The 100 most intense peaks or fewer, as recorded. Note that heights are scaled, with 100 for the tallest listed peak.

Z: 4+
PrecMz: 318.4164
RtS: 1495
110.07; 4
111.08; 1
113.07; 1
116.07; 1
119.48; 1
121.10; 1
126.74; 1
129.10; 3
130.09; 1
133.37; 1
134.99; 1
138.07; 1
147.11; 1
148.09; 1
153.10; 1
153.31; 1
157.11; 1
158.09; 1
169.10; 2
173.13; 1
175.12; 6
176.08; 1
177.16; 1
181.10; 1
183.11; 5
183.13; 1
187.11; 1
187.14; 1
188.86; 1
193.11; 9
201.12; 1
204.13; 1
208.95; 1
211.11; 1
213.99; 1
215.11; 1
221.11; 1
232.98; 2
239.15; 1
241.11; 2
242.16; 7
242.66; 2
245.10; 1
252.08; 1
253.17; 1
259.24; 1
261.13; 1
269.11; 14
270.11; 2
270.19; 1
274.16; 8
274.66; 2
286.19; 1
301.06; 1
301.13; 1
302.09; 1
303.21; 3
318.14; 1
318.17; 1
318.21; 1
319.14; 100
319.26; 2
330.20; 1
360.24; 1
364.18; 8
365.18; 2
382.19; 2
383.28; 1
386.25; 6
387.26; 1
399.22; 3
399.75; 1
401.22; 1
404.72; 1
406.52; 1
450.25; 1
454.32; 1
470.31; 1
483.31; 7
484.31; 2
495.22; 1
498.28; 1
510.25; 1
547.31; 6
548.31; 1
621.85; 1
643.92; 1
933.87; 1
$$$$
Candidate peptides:
1) HMLQVDPM(+15.99)KR (confidence 99%)
Modifications: oxidation on M8
Elemental formula: C53H91N17O15S2
Theoretical neutral mass: 1269.6322 Da
Share of listed intensity explained: 36%
Peak labels:
- b2, 269.11
- b3-H2O, 364.18
- y4++, 274.16
- y4-CH4SO++, 242.16
- y4-CH4SO, 483.31
- y1, 175.12
- y4, 547.31
- y3-CH4SO, 386.25
- imm. H, 110.07
- y2, 303.21
- y4-CH4SO M+1, 484.31
- b3, 382.19
- y4++ M+1, 274.66
- b2 M+1, 270.11
- b3-H2O M+1, 365.18
- a2, 241.11
- y4-CH4SO++ M+1, 242.66
- y4 M+1, 548.31
- b4, 510.25
- internal VD-CO, 187.11
- y3, 450.25
- internal PM(+15.99), 245.10
- internal VD, 215.11
- y3-CH4SO M+1, 387.26
- y1-NH3, 158.09
- y2-NH3, 286.19
- y1-H2O, 157.11
- imm. H M+1, 111.08

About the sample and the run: Sample organism: Homo sapiens. The sample was digested using trypsin. The fragments were produced by HCD.